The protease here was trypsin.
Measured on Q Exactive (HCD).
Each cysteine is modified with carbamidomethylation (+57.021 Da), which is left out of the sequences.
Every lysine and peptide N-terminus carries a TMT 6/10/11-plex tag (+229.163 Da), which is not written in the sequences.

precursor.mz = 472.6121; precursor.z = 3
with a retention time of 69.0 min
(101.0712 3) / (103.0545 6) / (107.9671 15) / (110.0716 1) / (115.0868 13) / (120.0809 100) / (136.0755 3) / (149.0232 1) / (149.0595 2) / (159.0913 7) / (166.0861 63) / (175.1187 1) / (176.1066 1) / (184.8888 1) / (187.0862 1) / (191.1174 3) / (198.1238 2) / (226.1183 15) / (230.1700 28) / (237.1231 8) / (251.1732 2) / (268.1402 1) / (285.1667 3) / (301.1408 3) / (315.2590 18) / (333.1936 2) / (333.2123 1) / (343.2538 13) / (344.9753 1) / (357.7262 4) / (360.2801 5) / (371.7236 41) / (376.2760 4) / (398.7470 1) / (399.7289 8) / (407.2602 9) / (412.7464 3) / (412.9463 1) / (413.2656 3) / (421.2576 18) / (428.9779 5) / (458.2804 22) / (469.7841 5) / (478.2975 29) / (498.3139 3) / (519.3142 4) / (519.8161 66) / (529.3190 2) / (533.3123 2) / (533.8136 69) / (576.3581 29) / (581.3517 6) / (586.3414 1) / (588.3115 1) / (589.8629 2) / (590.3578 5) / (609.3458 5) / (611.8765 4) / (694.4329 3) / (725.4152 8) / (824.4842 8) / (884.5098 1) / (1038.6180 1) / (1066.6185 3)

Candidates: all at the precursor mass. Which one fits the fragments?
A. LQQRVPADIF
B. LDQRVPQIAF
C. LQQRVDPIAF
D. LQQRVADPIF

B, that is, LDQRVPQIAF. A count of matched b and y ions gives 2 for A, 11 for B, 6 for C and 2 for D.

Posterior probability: 99%
Fragment ions:
120.0809: imm(F)
533.8136: b7++
166.0861: y1+
371.7236: b4++
230.1700: whole tag
458.2804: b2+
315.2590: a1+
421.2576: b5++
226.1183: internal PQ
343.2538: b1+
824.4842: b5-NH3+
725.4152: b4-NH3+
237.1231: y2+
581.3517: b8-H2O++
590.3578: b8++
469.7841: b6++
412.7464: b5-NH3++
101.0712: imm(Q)
1066.6185: b7+
285.1667: internal QR
198.1238: internal PQ-CO
1038.6180: a7+
586.3414: b3+